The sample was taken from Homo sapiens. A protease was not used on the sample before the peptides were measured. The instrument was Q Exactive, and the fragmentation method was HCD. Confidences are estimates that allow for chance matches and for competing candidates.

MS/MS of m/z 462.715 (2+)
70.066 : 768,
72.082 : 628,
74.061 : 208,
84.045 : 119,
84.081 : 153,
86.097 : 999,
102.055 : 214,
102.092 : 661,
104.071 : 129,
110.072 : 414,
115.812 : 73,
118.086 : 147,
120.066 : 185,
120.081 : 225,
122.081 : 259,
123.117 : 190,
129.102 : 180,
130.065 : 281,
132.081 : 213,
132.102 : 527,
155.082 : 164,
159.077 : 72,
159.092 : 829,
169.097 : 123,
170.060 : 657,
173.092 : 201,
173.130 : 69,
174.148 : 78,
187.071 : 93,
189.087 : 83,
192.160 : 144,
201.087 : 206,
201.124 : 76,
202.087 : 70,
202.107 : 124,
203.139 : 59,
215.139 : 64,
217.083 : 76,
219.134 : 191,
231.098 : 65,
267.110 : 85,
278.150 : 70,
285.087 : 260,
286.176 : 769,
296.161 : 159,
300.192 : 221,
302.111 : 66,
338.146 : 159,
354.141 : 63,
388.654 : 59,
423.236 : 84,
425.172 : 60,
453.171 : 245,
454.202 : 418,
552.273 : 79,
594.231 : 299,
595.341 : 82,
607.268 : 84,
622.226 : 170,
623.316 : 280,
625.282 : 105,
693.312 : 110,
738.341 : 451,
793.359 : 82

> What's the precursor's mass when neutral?
A neutral mass of 923.415 Da follows from (m/z − 1.00728) × 2.

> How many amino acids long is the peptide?
Length: 8 residues.

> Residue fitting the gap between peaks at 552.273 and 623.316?
The gap equals 71.043 and corresponds to alanine (A), which has a residue mass of 71.037.

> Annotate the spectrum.
86.097 L/I immonium, 159.092 W immonium, 286.176 y3, 70.066 P immonium, 132.102 y1, 738.341 y7, 454.202 prec-NH3^2, 110.072 H immonium, 623.316 y6, 453.171 int. DAEH, 102.055 E immonium, 338.146 int. AEH, 84.045 E-H2O immonium, 423.236 y4, 552.273 y5, 302.111 b2

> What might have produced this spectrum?
WDAEHPGL
Confidence in the match: confident, 99%
Not ruled out: nothing close

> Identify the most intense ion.
m/z 86.097 is due to L/I immonium, that is, the immonium ion of leucine or isoleucine.

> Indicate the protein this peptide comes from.
Nuclear pore membrane glycoprotein 210 (NUP210, Q8TEM1), residues 1459 to 1466.